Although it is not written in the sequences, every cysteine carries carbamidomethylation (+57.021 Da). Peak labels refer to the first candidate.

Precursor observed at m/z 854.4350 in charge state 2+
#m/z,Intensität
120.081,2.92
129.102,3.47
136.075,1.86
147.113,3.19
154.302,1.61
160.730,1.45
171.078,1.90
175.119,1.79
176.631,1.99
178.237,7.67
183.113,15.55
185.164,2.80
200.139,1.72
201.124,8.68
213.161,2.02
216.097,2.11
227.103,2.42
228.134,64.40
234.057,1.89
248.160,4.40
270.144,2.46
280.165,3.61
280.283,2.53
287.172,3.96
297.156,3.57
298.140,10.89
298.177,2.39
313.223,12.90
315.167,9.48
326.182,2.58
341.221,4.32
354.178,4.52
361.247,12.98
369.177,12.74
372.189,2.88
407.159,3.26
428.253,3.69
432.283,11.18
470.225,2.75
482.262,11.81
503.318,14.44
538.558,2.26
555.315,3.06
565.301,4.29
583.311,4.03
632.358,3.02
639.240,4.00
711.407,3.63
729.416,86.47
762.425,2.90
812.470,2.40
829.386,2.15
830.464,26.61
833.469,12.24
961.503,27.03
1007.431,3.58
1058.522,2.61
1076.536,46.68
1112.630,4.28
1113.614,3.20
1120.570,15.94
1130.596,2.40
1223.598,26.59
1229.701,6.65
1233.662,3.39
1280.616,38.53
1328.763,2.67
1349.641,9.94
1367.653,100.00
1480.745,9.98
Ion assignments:
  120.08 imm F
  129.10 y(1)-H2O
  147.11 y(1)
  183.11 int(IS-H2O)
  185.16 int(VI-CO)
  200.14 a(3)
  201.12 int(IS)
  213.16 int(VI)
  227.10 int(PE)
  228.13 b(3)
  248.16 y(2)
  298.14 int(PEA)
  313.22 a(4)
  341.22 b(4)
  361.25 y(3)
  369.18 int(PEAA)
  407.16 int(SGFD)
  428.25 b(5)
  432.28 y(4)
  482.26 int(PEAAL)
  503.32 y(5)
  583.31 int(PEAALT)
  632.36 y(6)
  711.41 y(7)-H2O
  729.42 y(7)
  830.46 y(8)
  961.50 y(9)
  1058.52 y(10)-H2O
  1076.54 y(10)
  1223.60 y(11)
  1280.62 y(12)
  1349.64 y(13)-H2O
  1367.65 y(13)
  1480.75 y(14)
Best candidate: AGVISGFDMTPEAALTK (prob. 99%)
Modified residues: none
Theoretical neutral mass: 1706.8549 Da
Precursor mass error: +0.3 ppm
Matched intensity: 81%
Bonds covered: 14 of 16
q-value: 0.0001
Observed mass: 1706.855 Da

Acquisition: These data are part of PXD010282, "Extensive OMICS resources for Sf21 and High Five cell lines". Species listed for the study: Spodoptera frugiperda and Trichoplusia ni. The sample: strain: High Five; material: cells; extract: tryptic peptides, high pH reversed-phase prefractionated; method: MaxQuant Andromeda peak list, HCD FTMS. Protease for the digest: trypsin. Note that fragments of known charge are reported as if singly charged.